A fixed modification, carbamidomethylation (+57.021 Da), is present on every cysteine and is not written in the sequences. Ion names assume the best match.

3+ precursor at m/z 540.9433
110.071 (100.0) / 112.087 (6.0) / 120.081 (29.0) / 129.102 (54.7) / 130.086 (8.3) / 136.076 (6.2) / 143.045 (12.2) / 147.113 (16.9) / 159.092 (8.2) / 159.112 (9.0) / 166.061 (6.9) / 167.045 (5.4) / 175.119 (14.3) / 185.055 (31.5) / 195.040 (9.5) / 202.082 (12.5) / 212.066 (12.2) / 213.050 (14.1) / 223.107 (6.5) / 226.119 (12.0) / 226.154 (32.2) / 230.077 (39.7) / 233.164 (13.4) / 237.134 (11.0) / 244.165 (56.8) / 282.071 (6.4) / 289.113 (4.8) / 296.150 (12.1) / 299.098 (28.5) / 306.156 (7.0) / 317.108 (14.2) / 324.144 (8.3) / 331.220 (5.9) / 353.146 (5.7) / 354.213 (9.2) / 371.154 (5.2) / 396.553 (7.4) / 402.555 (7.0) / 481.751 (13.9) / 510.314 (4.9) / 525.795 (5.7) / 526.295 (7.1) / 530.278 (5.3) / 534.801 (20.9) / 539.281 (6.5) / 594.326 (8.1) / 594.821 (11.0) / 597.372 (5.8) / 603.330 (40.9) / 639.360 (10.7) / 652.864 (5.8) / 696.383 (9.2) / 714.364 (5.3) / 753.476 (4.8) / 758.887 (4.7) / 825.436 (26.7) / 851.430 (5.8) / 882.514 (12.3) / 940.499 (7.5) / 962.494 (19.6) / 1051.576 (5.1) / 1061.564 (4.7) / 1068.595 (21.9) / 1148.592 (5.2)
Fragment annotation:
imm. H	110.071
imm. R-NH3	112.087
y1-H2O	129.102
y1-NH3	130.086
y1	147.113
imm. W	159.092
a2	202.082
b2-H2O	212.066
b2-NH3	213.050
internal PQ	226.119
y2-H2O	226.154
b2	230.077
internal VH	237.134
y2	244.165
a3	289.113
internal HW-CO	296.150
b3-H2O	299.098
b3	317.108
internal HW	324.144
internal PQK	354.213
internal RPQK	510.314
y8-H2O++	525.795
y8-H2O++ isotope	526.295
y8++	534.801
y9-H2O++	594.326
y9-NH3++	594.821
y5	597.372
y9++	603.330
y10++	652.864
y11++	696.383
y6	753.476
y7	882.514
y8-NH3	1051.576
y8	1068.595
Proposed sequence: DNSVHWERPQKPK
Reliability: 99%
Alternatives: none found
Mods: none
Elemental formula: C71H109N23O21
Theoretical neutral mass: 1619.8168 Da
Precursor error: -5.4 ppm
Bonds covered: 9 of 12
From protein: Alpha-2-macroglobulin (A2M, P01023)
Position in protein: 1178-1190
Protein's organism: Homo sapiens
Residues whose order the peaks leave open: D1-N2, P9-K11

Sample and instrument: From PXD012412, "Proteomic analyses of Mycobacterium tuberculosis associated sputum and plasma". The study's record names Mycobacterium tuberculosis and Homo sapiens. Sample conditions: material: blood plasma; extract: FASP tryptic digest. The protein sample was treated with trypsin for digestion. MS/MS on Q Exactive, fragmentation by HCD.